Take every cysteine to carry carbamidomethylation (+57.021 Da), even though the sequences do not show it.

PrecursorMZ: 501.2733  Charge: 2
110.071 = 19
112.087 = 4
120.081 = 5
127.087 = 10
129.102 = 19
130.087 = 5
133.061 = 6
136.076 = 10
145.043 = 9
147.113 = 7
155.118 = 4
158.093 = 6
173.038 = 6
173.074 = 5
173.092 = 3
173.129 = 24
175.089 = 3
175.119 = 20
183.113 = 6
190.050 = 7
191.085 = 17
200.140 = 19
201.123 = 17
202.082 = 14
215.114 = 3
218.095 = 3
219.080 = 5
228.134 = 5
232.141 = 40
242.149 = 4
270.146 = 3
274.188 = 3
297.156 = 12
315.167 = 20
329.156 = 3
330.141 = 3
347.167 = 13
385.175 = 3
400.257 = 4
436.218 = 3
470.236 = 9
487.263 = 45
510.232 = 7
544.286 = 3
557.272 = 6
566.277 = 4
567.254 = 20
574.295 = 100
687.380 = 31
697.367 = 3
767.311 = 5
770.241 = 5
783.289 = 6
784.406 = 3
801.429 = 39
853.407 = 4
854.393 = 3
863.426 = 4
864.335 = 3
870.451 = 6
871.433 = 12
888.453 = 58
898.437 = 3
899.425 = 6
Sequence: ISNISPNTR, 99%
Modified residues: none | Formula: C41H72N14O15 | Calculated mass: 1000.5302 Da | Backbone bonds with an ion: 6 of 8 | Observed mass: 1000.532 Da
Explained peaks:
112.087 immonium R-NH3
158.093 y(1)-NH3
173.129 a(2)
175.119 y(1)
183.113 b(2)-H2O
200.140 internal-NI-CO
201.123 b(2)
202.082 internal-SN
228.134 internal-NI
297.156 b(3)-H2O
315.167 b(3)
436.218 y(8)-NH3++
470.236 y(4)-NH3
487.263 y(4)
557.272 y(5)-NH3
574.295 y(5)
687.380 y(6)
801.429 y(7)
870.451 y(8)-H2O
871.433 y(8)-NH3
888.453 y(8)

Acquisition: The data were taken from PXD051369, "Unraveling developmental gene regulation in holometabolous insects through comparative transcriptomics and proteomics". Biological source: Bombyx mori. Experimental condition: material: whole animal; time: egg, freshly laid (white); stage: egg. The protein sample was treated with trypsin for digestion. The instrument in this experiment was Orbitrap Exploris 480; ions were fragmented by HCD.